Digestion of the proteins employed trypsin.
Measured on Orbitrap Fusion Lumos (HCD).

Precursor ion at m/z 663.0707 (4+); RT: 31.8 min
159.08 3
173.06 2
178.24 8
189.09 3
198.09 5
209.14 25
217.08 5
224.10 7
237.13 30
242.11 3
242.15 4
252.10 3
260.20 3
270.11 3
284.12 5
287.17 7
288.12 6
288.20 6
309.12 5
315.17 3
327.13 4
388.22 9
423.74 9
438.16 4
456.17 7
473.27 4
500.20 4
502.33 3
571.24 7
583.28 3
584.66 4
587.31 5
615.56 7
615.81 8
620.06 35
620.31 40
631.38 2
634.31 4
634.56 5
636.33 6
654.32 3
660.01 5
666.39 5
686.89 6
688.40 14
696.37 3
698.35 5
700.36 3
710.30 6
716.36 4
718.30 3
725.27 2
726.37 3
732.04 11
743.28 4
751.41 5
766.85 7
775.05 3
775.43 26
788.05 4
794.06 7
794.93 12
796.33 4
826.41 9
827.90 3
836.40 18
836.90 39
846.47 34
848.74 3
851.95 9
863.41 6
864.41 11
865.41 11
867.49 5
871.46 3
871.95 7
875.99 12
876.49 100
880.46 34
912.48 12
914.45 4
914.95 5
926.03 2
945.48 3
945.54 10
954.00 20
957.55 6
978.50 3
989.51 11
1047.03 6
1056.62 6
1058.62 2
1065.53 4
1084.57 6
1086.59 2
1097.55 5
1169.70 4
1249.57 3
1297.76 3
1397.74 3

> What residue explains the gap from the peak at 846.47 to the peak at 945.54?
Difference 99.07, in line with valine (V) (residue mass 99.07).

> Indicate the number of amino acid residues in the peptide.
It has 26 residues.

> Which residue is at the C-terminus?
Lysine, K.

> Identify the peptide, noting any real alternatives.
DGPGETDAFGNSEGKELVASGENKIK
Confidence: 0.99
Other contenders: nothing close

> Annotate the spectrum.
173.06 [b2]; 242.11 [a3]; 252.10 [b3-H2O]; 260.20 [y2]; 270.11 [b3]; 284.12 [int PGE]; 288.12 [int GET]; 309.12 [b4-H2O]; 315.17 [int EGK]; 327.13 [b4]; 388.22 [y7^2+]; 423.74 [y8^2+]; 438.16 [b5-H2O]; 456.17 [b5]; 473.27 [y9^2+]; 500.20 [int PGETD]; 502.33 [y4]; 571.24 [int PGETDA]; 587.31 [y17^3+]; 620.06 [y24^4+]; 620.31 [y24^4+ 13C]; 631.38 [y5]; 634.31 [y25^4+]; 634.56 [y25^4+ 13C]; 636.33 [y18^3+]; 660.01 [y19^3+]; 686.89 [y13^2+]; 688.40 [y6]; 698.35 [y20^3+]; 725.27 [b8-H2O]; 732.04 [y21^3+]; 743.28 [b8]; 751.41 [y14^2+]; 775.05 [y22^3+]; 775.43 [y7]; 794.06 [y23^3+]; 794.93 [y15^2+]; 796.33 [b16^2+]; 826.41 [y24^3+]; 846.47 [y8]; 851.95 [y16^2+]; 871.46 [y17-H2O^2+]; 871.95 [y17-NH3^2+]; 880.46 [y17^2+]; 945.48 [y18-NH3^2+]; 945.54 [y9]; 954.00 [y18^2+]; 989.51 [y19^2+]; 1047.03 [y20^2+]; 1058.62 [y10]; 1097.55 [y21^2+]; 1297.76 [y12-H2O]